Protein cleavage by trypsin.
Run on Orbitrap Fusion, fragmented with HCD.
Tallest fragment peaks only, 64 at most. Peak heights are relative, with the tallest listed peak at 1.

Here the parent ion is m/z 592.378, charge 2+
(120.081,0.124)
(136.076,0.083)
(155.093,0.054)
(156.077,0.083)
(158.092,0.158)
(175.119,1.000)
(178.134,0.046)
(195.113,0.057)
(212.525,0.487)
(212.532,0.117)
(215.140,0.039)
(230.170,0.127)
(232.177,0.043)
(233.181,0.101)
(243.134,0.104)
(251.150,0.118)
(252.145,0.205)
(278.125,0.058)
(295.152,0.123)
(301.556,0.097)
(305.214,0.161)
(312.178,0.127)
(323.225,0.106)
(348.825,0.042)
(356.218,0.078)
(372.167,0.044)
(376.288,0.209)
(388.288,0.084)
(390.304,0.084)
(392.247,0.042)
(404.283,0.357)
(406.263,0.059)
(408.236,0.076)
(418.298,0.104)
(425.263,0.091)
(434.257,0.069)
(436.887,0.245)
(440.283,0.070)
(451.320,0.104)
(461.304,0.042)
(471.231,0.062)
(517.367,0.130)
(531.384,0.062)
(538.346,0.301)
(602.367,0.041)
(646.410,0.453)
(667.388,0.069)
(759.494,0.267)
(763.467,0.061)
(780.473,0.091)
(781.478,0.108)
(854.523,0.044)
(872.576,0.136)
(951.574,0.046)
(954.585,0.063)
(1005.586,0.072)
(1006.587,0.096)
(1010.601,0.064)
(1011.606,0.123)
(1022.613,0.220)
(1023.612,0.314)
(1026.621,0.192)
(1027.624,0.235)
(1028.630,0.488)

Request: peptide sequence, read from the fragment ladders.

Neutral precursor mass: 1182.741 Da, from m/z 592.378 at charge 2+.

y-ion series, C-terminus onward, starting at 19.018 (water plus a proton):
y1 175.119: +156.101 = R
y2 312.178: +137.059 = H
y3 425.263: +113.085 = L/I
y4 538.346: +113.083 = L/I
y5 667.388: +129.042 = E
y6 780.473: +113.085 = L/I
Delta mass, final y ion to intact peptide (MH+): 403.28 = V with the terminal +304.21

b series from the N-terminal end, starting value H+ (1.007):
b1 404.283: +403.276 = V with the terminal +304.21
b2 517.367: +113.084 = L/I
b3 646.410: +129.043 = E
b4 759.494: +113.084 = L/I
b5 872.576: +113.082 = L/I
Taking water and the last b ion from MH+ leaves 293.16 = a gap that fits H + R (order open)

The peptide [TMTpro]-VLEILHR is the match, with a theoretical mass of 1182.741 Da. These steps cannot tell L from I.

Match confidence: 0.99
Peak labels: [(158.092, "y1-17"), (175.119, "y1"), (295.152, "y2-17"), (305.214, "intact tag"), (312.178, "y2"), (356.218, "internal LEI"), (376.288, "a1"), (404.283, "b1"), (408.236, "y3-17"), (425.263, "y3"), (517.367, "b2"), (538.346, "y4"), (646.410, "b3"), (667.388, "y5"), (759.494, "b4"), (780.473, "y6"), (872.576, "b5")]